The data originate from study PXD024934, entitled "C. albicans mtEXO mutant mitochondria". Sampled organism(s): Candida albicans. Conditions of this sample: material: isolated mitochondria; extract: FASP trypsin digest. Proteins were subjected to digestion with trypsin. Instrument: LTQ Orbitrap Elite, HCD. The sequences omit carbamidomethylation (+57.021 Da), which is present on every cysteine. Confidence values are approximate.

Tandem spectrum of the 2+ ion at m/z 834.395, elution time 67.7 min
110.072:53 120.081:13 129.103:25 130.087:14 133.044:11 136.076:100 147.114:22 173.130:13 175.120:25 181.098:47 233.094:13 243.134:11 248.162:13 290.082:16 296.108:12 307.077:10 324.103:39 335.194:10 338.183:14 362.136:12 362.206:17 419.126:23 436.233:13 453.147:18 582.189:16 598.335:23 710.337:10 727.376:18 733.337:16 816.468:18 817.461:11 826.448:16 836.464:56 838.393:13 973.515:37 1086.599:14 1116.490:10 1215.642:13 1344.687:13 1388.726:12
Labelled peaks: 110.07 Imm-H; 120.08 Imm-F; 129.10 y1-H2O; 130.09 y1-NH3; 133.04 Imm-C(cam); 136.08 Imm-Y; 147.11 y1; 243.13 int(EI); 248.16 y2; 290.08 int(CE); 296.11 a2; 324.10 b2; 362.21 y3; 419.13 int(CEE); 453.15 b3; 582.19 b4; 598.34 y5; 727.38 y6; 826.45 y7; 973.52 y8; 1086.60 y9; 1215.64 y10; 1344.69 y11
Best candidate: YCEEIFVEHVNTK - very strong
Mods: only the fixed ones | Cleavages seen: 10 of 12 | From protein: Mitochondrial genome maintenance protein MGM101 (MGM101, Q5AI97) | Residues: 242-254 | Protein's organism: Candida albicans | Neutral mass: 1666.775 Da